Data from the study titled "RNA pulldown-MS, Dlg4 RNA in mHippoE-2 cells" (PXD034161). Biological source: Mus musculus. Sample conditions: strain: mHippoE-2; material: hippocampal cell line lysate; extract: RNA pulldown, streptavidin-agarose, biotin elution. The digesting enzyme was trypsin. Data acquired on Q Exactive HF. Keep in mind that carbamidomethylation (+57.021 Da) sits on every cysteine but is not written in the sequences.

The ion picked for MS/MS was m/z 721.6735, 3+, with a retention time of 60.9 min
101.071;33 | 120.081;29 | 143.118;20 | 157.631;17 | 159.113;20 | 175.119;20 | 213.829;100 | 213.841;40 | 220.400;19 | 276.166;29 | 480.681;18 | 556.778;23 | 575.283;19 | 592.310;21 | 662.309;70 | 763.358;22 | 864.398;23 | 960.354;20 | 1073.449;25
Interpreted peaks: 175.119 y1 | 276.166 y2 | 480.681 b8²⁺ | 662.309 y6 | 763.358 y7 | 864.398 y8 | 960.354 b8
Sequences that fit:
1. AEHM[Oxidation]ETNMLILTTPSSDTR (toss-up)
2. AEHMETNM[Oxidation]LILTTPSSDTR (long shot)
The peaks do not settle the modification site.
Precursor neutral mass: 2161.999 Da